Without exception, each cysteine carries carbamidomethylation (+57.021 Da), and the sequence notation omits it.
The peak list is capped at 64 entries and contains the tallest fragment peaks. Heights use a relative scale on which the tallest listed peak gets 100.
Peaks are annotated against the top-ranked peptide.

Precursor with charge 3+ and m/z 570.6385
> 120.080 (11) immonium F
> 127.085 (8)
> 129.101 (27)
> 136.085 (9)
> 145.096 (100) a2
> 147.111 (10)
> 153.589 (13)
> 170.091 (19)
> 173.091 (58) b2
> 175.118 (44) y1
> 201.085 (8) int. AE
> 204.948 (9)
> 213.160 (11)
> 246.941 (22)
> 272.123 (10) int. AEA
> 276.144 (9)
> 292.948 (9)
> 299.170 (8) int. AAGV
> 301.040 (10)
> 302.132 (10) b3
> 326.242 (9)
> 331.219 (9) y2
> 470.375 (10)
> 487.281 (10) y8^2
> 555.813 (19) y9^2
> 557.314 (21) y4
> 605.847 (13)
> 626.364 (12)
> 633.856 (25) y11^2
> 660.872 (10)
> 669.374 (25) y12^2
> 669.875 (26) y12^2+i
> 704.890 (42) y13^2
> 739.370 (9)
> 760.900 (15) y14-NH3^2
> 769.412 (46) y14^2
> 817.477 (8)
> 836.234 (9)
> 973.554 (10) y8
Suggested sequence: TAEAAGVHGVFIPERR - 0.99
Monoisotopic mass: 1708.9009 Da | Error: -4.2 ppm | Share of listed intensity explained: 68% | Cleavages seen: 9 of 15 | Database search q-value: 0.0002 | Protein match: Putative TrmH family tRNA/rRNA methyltransferase YacO (yacO, A0A0K2GJM8) | Position in protein: 122-137 | Taxon: Nitrospira moscoviensis | Observed mass: 1708.894 Da | Residues whose order the peaks leave open: T1-A2, G6-V7, G9-I12, P13-E14

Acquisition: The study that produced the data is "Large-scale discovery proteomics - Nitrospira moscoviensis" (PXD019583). Sample from Nitrospira moscoviensis. Sample details: run type: fraction series; strain: M-1; genome: NZ_CP011801.1; material: cells; medium: NOB mineral salts medium with nitrite; setting: membrane bioreactor, steady state; extract: soluble protein fraction, high pH reversed-phase fractionated; fraction: high pH fraction 5. Enzyme: trypsin. Data were collected on Q Exactive.